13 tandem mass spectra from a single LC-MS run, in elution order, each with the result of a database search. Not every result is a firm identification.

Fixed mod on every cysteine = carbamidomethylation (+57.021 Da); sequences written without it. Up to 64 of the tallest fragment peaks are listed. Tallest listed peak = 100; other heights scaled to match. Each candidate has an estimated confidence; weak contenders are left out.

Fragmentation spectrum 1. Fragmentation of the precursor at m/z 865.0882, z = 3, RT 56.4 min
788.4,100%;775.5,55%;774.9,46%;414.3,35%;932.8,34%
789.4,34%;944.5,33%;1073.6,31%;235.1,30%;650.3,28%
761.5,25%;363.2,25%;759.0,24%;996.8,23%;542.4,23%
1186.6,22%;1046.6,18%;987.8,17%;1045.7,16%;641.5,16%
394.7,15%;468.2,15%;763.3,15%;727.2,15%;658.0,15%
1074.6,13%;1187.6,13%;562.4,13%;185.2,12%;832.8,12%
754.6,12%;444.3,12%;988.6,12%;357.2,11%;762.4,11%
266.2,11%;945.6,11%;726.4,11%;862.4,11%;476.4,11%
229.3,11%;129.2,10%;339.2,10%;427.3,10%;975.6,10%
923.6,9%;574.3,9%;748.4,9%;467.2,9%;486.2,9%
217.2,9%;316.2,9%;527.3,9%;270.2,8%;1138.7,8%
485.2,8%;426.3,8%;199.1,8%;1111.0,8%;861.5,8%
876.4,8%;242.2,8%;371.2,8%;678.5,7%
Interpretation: NN(deam)GSEVQSLDPHKIEGVPESNVSR
Confidence: moderate, 80%
Other contenders: NNGSEVQ(deam)SLDPHKIEGVPESNVSR, very low, 10%; N(deam)NGSEVQSLDPHKIEGVPESNVSR, very low, 5%
The fragments leave the site open.
Measured neutral mass: 2592.243 Da
Interpreted peaks, assuming the first:
- 562.4: y5
- 788.4: y7
- 394.7: y7²⁺
- 444.3: y8²⁺
- 944.5: y9
- 1073.6: y10
- 1186.6: y11
- 658.0: y12²⁺
- 726.4: y13²⁺
- 774.9: y14²⁺
- 832.8: y15²⁺
- 932.8: y17²⁺
- 996.8: y18²⁺
- 1111.0: y20²⁺
- 357.2: b4-NH3
- 485.2: b5-H2O
- 574.3: a6
- 789.4: y7 13C
- 945.6: y9 13C
- 1074.6: y10 13C
- 1187.6: y11 13C

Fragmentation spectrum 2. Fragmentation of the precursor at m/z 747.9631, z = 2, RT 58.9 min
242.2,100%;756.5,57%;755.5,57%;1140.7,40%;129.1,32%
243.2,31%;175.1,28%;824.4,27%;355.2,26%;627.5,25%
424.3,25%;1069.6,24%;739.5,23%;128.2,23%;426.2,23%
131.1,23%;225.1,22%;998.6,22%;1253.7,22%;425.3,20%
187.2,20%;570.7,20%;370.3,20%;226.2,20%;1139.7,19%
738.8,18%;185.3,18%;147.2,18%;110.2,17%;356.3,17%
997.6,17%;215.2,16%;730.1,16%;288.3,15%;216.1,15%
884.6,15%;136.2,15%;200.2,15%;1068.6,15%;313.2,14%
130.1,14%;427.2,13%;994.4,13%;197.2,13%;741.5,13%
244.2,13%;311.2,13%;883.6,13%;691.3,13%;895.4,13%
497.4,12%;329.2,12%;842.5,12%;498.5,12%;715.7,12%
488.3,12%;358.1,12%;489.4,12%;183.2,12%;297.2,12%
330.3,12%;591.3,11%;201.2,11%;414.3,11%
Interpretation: LQIAANKPLLSVAR isolated at M+1
Confidence: very high, 98%
Formula: C67H120N20O18
Measured neutral mass: 1493.912 Da (M+1 peak)
Interpreted peaks:
- 175.1: y1
- 755.5: y7
- 883.6: y8
- 997.6: y9
- 1068.6: y10
- 1139.7: y11
- 242.2: b2
- 355.2: b3
- 426.2: b4
- 497.4: b5
- 739.5: b7
- 225.1: b2-NH3

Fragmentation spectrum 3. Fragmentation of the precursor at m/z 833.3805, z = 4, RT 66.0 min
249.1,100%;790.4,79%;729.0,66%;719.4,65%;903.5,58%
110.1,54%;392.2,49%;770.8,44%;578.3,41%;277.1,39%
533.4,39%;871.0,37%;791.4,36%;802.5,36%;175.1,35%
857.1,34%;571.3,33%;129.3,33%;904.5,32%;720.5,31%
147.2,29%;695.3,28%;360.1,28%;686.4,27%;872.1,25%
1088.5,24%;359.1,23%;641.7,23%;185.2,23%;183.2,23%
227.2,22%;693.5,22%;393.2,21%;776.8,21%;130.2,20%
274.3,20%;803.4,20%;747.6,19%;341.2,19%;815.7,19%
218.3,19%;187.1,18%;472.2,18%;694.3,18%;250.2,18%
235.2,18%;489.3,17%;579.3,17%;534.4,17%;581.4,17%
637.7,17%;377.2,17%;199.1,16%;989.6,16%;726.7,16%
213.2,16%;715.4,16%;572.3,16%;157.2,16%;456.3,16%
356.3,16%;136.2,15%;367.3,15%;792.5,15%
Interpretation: RGLEDDEGSECHAFHPLCESVLAGESGTIR isolated at M+2
Confidence: very high, 99%
Formula: C137H214N42O51S2
Source protein: Uncharacterized protein (SPN3US_0032, G5DEC5)
Position in protein: 52-81
Measured neutral mass: 3329.493 Da (M+2 peak)
Interpreted peaks:
- 175.1: y1
- 533.4: y5
- 719.4: y7
- 790.4: y8
- 903.5: y9
- 456.3: b4
- 571.3: b5
- 686.4: b6
- 1088.5: b10
- 693.5: b12²⁺
- 729.0: b13²⁺
- 802.5: b14²⁺
- 871.0: b15²⁺
- 110.1: immonium H
- 534.4: y5 13C
- 572.3: b5 13C
- 720.5: y7 13C
- 791.4: y8 13C
- 904.5: y9 13C

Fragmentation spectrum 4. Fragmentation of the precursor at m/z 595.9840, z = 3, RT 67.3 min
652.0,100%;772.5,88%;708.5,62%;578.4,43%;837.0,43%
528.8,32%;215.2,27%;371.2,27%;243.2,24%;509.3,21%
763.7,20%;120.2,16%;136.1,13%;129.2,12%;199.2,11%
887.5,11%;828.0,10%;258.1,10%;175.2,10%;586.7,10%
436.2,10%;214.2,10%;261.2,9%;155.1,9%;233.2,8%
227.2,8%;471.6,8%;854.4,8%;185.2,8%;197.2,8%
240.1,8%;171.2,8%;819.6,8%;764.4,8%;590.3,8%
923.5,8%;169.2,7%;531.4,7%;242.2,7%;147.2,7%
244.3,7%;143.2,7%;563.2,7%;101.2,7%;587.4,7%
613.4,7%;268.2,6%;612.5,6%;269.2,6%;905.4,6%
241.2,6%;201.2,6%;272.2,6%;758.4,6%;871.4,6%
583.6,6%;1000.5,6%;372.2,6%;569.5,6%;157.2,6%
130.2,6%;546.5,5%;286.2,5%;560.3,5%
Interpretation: IEQIFVNAPAGW(diox)RPR
Confidence: moderate, 80%
Measured neutral mass: 1784.930 Da
Interpreted peaks:
- 175.2: y1
- 272.2: y2
- 871.4: y7
- 436.2: y7²⁺
- 528.8: y9²⁺
- 578.4: y10²⁺
- 652.0: y11²⁺
- 708.5: y12²⁺
- 772.5: y13²⁺
- 837.0: y14²⁺
- 243.2: b2
- 371.2: b3
- 157.2: y1-H2O
- 854.4: y7-NH3
- 828.0: y14-H2O²⁺
- 613.4: b5-H2O
- 215.2: a2
- 120.2: immonium F
- 372.2: b3 13C

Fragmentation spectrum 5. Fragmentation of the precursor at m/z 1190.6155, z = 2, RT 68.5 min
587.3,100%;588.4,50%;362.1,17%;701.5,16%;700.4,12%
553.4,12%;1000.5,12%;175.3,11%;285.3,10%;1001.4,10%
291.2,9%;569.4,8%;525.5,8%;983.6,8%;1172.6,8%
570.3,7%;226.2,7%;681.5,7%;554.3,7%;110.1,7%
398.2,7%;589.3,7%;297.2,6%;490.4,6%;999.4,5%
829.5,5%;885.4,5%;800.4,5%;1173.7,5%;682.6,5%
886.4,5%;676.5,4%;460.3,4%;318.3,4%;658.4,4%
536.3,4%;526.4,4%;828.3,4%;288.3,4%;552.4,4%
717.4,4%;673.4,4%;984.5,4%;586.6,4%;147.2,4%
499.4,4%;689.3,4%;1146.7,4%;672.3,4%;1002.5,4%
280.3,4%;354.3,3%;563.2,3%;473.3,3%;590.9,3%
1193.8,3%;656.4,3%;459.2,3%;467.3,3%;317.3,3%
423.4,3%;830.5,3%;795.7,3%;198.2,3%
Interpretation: SQ(deam)TVHFQGNPVTVANVIPQAGSK
Confidence: very low, 20%
Other contenders: SQTVHFQ(deam)GNPVTVANVIPQAGSK, very low, 20%; SQTVHFQGN(deam)PVTVANVIPQAGSK, very low, 10%; SQTVHFQGNPVTVANVIPQ(deam)AGSK, very low, 5%
The fragments leave the site open.
Measured neutral mass: 2379.216 Da
Interpreted peaks, assuming the first:
- 147.2: y1
- 291.2: y3
- 362.1: y4
- 490.4: y5
- 587.3: y6
- 700.4: y7
- 318.3: b3
- 554.3: b5
- 701.5: b6
- 829.5: b7
- 886.4: b8
- 1000.5: b9
- 473.3: y5-NH3
- 569.4: y6-H2O
- 536.3: b5-H2O
- 673.4: a6
- 110.1: immonium H
- 588.4: y6 13C
- 830.5: b7 13C

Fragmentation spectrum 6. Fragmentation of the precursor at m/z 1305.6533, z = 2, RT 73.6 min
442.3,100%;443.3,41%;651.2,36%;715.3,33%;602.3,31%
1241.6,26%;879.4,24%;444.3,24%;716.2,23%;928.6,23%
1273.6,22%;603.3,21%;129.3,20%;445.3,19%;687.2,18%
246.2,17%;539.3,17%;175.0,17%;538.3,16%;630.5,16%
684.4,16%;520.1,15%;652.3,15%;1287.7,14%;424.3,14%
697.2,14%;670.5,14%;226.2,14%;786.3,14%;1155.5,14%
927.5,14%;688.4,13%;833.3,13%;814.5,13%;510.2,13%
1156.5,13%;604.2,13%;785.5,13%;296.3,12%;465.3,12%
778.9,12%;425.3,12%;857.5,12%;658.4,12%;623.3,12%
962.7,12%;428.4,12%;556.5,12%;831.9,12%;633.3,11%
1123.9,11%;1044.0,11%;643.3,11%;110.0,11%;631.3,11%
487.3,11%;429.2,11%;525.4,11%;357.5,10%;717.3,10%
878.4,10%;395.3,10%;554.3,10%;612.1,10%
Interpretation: TM(ox)DTHLYFEGELIDAATNKPVVK isolated at M+2
Confidence: high, 95%
Formula: C116H182N28O38S
Measured neutral mass: 2609.292 Da (M+2 peak)
Interpreted peaks:
- 246.2: y2
- 442.3: y4
- 684.4: y6
- 785.5: y7
- 927.5: y9
- 465.3: b4
- 602.3: b5
- 715.3: b6
- 878.4: b7
- 424.3: y4-H2O
- 687.2: a6
- 110.0: immonium H
- 443.3: y4 13C

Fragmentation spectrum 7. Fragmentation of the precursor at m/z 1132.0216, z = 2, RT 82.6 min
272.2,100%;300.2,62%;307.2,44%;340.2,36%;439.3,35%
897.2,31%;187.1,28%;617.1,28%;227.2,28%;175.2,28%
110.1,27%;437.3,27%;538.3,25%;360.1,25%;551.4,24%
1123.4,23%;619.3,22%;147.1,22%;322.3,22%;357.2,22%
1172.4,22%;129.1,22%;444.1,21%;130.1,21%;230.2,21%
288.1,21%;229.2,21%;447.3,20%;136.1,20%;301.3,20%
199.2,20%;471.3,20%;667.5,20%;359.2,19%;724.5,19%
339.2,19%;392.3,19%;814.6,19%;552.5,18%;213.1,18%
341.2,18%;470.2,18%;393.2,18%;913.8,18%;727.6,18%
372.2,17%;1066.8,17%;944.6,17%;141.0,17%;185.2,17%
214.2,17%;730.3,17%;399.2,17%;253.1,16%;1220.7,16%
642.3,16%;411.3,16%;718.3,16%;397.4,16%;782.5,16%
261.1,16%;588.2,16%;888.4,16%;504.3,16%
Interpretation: LWHDGDDLYHIMFDQQTK isolated at M+1
Confidence: low, 40%
Measured neutral mass: 2262.029 Da (M+1 peak)
Interpreted peaks:
- 147.1: y1
- 504.3: y4
- 619.3: y5
- 300.2: b2
- 437.3: b3
- 724.5: b6
- 129.1: y1-H2O
- 230.2: y2-H2O
- 272.2: a2
- 110.1: immonium H
- 136.1: immonium Y

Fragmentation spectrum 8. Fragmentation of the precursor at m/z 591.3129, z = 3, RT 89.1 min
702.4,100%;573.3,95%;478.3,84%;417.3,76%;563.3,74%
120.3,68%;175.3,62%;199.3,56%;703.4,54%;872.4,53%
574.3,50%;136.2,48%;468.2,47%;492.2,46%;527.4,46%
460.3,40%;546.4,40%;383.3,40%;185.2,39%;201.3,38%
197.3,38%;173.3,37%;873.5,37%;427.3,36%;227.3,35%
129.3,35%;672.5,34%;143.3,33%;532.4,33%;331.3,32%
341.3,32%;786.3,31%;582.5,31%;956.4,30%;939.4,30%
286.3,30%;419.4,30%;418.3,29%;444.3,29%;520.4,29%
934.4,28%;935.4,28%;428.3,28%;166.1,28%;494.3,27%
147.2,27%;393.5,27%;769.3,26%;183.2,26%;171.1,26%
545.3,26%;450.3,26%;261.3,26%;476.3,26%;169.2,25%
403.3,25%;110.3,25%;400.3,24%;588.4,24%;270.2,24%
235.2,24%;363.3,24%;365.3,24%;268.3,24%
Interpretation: LLGDNTDGIGLLGDLER isolated at M+1
Confidence: very high, 99%
Formula: C75H127N21O28
Measured neutral mass: 1770.917 Da (M+1 peak)
Interpreted peaks:
- 175.3: y1
- 417.3: y3
- 532.4: y4
- 702.4: y6
- 872.4: y8
- 227.3: b2
- 786.3: b8
- 450.3: b9²⁺
- 956.4: b10
- 286.3: y2-H2O
- 400.3: y3-NH3
- 199.3: a2
- 418.3: y3 13C
- 703.4: y6 13C
- 873.5: y8 13C

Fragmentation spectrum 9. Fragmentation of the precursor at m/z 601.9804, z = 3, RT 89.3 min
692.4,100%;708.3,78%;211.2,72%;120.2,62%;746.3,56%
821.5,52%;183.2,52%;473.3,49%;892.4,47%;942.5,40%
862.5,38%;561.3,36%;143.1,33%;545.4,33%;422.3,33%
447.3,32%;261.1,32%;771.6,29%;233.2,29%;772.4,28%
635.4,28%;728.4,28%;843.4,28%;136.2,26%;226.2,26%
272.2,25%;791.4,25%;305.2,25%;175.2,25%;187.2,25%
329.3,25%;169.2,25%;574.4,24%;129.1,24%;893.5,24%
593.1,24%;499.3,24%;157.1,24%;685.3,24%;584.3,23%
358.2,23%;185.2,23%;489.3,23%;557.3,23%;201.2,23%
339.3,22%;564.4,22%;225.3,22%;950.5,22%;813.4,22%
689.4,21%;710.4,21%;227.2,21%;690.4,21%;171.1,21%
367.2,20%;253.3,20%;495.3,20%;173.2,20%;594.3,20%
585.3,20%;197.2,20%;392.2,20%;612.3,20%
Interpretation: TPW(diox)TLDPVAVGALEFR
Confidence: low, 60%
Measured neutral mass: 1802.919 Da
Interpreted peaks:
- 175.2: y1
- 226.2: y3²⁺
- 564.4: y4
- 635.4: y5
- 692.4: y6
- 791.4: y7
- 862.5: y8
- 746.3: b6
- 843.4: b7
- 942.5: b8
- 557.3: b10²⁺
- 157.1: y1-H2O
- 728.4: b6-H2O
- 171.1: a2
- 120.2: immonium F

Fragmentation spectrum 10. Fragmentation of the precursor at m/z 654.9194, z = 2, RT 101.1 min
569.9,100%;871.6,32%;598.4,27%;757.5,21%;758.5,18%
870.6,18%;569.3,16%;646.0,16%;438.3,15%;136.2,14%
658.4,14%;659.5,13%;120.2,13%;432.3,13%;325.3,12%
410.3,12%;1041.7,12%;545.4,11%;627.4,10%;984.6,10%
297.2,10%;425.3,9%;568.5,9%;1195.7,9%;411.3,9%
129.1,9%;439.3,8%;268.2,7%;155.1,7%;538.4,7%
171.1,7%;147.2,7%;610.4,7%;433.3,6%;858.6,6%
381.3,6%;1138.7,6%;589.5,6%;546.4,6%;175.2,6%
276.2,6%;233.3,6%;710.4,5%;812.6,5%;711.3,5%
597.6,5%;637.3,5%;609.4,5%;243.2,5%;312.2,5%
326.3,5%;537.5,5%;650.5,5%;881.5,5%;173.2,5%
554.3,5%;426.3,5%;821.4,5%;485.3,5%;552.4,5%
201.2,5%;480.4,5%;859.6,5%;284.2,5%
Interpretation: IGPGLLVLLGVEK isolated at M+1
Confidence: very high, 99%
Formula: C62H110N14O16
Measured neutral mass: 1307.824 Da (M+1 peak)
Interpreted peaks:
- 147.2: y1
- 276.2: y2
- 432.3: y4
- 545.4: y5
- 658.4: y6
- 757.5: y7
- 870.6: y8
- 569.3: y11²⁺
- 171.1: b2
- 268.2: b3
- 325.3: b4
- 438.3: b5
- 650.5: b7
- 129.1: y1-H2O
- 858.6: b9-H2O
- 297.2: a4
- 410.3: a5

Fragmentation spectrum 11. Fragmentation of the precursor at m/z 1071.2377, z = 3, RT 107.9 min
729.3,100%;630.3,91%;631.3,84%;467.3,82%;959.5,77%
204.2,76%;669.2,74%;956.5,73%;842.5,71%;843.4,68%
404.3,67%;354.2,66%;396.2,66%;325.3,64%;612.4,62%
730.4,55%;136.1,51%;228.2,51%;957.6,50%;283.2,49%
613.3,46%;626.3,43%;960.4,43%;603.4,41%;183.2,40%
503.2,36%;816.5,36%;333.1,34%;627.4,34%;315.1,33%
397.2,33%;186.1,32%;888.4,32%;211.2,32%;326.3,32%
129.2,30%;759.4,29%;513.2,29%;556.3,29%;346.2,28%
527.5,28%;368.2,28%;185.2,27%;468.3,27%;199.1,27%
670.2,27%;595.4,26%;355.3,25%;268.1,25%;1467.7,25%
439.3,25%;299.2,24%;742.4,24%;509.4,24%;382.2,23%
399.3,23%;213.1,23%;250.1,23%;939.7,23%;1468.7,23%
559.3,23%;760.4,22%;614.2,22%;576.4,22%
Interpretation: PGQALYVINPSTLVQYPLNAIAEQQVAEGK
Confidence: very high, 99%
Formula: C145H231N37O45
Measured neutral mass: 3210.691 Da
Interpreted peaks:
- 204.2: y2
- 333.1: y3
- 404.3: y4
- 503.2: y5
- 759.4: y7
- 888.4: y8
- 959.5: y9
- 1467.7: y14
- 283.2: b3
- 354.2: b4
- 467.3: b5
- 630.3: b6
- 729.3: b7
- 842.5: b8
- 956.5: b9
- 527.5: b10²⁺
- 129.2: y1-H2O
- 186.1: y2-H2O
- 742.4: y7-NH3
- 612.4: b6-H2O
- 439.3: a5
- 136.1: immonium Y
- 468.3: b5 13C
- 730.4: b7 13C
- 957.6: b9 13C
- 960.4: y9 13C
- 1468.7: y14 13C

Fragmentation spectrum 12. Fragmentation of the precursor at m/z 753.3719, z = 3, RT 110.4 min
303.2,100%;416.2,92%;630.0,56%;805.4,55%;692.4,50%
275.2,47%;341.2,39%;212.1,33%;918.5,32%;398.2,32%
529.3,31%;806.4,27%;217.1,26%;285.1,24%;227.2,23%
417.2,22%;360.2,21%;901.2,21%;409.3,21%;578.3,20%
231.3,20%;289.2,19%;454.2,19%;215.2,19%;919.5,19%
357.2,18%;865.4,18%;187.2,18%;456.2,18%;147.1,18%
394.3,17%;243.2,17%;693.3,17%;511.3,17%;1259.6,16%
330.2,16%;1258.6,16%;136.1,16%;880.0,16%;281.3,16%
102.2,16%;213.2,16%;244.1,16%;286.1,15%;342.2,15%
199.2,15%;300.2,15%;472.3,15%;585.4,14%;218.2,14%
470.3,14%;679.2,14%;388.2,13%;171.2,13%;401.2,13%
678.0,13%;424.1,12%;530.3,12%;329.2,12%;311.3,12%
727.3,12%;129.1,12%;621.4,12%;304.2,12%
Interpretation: (ac)-EMLIADGIDPNELLNSMAAAK
Confidence: moderate, 65%
Measured neutral mass: 2257.094 Da
Interpreted peaks:
- 147.1: y1
- 289.2: y3
- 360.2: y4
- 578.3: y6
- 692.4: y7
- 805.4: y8
- 918.5: y9
- 1258.6: y12
- 630.0: y12²⁺
- 865.4: y17²⁺
- 303.2: b2
- 416.2: b3
- 529.3: b4
- 727.3: b13²⁺
- 129.1: y1-H2O
- 285.1: b2-H2O
- 398.2: b3-H2O
- 511.3: b4-H2O
- 275.2: a2
- 388.2: a3
- 417.2: b3 13C
- 530.3: b4 13C
- 693.3: y7 13C
- 806.4: y8 13C
- 919.5: y9 13C

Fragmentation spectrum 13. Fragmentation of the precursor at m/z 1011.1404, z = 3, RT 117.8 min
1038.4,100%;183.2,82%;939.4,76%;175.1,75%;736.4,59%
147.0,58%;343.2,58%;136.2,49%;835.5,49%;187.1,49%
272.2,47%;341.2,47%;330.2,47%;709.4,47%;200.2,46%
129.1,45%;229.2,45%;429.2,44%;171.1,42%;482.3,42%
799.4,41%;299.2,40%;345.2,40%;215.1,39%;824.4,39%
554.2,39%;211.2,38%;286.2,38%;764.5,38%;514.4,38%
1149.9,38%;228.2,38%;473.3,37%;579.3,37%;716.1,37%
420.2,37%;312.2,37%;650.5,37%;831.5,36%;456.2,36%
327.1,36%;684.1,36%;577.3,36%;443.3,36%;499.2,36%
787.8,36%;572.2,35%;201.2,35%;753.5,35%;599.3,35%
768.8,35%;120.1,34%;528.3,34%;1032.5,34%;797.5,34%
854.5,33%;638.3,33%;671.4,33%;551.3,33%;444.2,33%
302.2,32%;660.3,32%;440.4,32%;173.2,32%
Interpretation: GTSVFSGQIGEQVASALCTVVDDGTMMNR isolated at M+1
Confidence: high, 90%
Formula: C124H204N36O46S3
Measured neutral mass: 3030.399 Da (M+1 peak)
Interpreted peaks:
- 175.1: y1
- 420.2: y3
- 551.3: y4
- 709.4: y6
- 824.4: y7
- 939.4: y8
- 1038.4: y9
- 835.5: y15²⁺
- 345.2: b4
- 579.3: b6
- 120.1: immonium F

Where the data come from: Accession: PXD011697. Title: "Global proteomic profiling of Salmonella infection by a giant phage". The sample comes from Salmonella phage SPN3US. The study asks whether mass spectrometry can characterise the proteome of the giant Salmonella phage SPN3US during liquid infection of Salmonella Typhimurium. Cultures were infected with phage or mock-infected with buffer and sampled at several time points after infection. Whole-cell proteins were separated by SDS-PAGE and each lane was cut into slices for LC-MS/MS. The peptides come from proteins digested with trypsin. Note that the instrument was Orbitrap Fusion Lumos. Expect fragment mass errors of up to 0.5 m/z.